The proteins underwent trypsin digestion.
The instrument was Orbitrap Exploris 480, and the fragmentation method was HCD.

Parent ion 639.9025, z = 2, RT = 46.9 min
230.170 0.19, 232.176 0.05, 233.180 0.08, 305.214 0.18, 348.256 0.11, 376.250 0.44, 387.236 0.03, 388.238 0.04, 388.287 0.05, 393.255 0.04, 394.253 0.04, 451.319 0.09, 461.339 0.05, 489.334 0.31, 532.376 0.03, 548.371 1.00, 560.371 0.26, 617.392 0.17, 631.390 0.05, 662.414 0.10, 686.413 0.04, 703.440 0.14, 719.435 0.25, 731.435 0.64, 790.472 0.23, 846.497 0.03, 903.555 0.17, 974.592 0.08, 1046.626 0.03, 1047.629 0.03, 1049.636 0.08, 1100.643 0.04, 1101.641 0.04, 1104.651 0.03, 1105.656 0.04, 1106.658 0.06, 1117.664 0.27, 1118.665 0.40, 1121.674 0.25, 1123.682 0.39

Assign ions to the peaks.
548.371 y(2), 731.435 b(5), 376.250 b(1), 489.334 b(2), 560.371 b(3), 719.435 y(4), 790.472 y(5), 305.214 whole tag, 617.392 b(4), 903.555 y(6), 703.440 a(5), 348.256 a(1), 662.414 y(3), 451.319 y(1), 461.339 a(2), 631.390 p-NH3^2+, 532.376 a(3)

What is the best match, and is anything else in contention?
[+304.2071]-ALAGNPK[+304.2071] (99%)

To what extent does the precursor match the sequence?
Referenced to the computed m/z of 639.9049, the error is -3.8 ppm.

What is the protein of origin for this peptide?
Methylated-DNA--protein-cysteine methyltransferase (MGMT, P16455), residues 119 to 125 (other genes whose proteins hold it: 1).

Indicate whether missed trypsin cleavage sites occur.
It has none.

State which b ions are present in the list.
b1, b2, b3, b4 and b5.